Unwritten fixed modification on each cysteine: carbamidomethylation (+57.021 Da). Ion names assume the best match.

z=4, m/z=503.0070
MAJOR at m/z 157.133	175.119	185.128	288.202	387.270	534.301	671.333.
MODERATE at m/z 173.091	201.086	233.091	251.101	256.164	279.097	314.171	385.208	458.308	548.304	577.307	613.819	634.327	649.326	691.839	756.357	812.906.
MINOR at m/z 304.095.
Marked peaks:
175.119  y1
288.202  y2
387.270  y3
458.308  y4
577.307  y9++
634.327  y10++
691.839  y11++
756.357  y12++
812.906  y13++
185.128  b2
256.164  b3
385.208  b4
157.133  a2
173.091  internal AE-CO
201.086  internal AE
314.171  internal LAE
Candidates: {"ALAELEDNFRYNDAVIR": "high"}
Modified residues: none
Monoisotopic mass: 2008.0014 Da
Precursor error: -1.2 ppm
Share of listed intensity explained: 65%
From protein: Small ribosomal subunit protein bS6 (rpsF, Q88DE8)
Position in protein: 70-86
Protein's organism: Pseudomonas putida
Observed mass: 2007.999 Da

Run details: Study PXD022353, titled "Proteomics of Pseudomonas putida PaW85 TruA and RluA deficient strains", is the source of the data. Organism of origin: Pseudomonas putida KT2440. Sample conditions: strain: PaW85 (KT2440 isogenic); material: whole cells; genotype: wild type; medium: M9 glucose + casamino acids; time: mid-log phase. Peptides were produced with trypsin as the protease. Acquisition instrument: LTQ Orbitrap XL.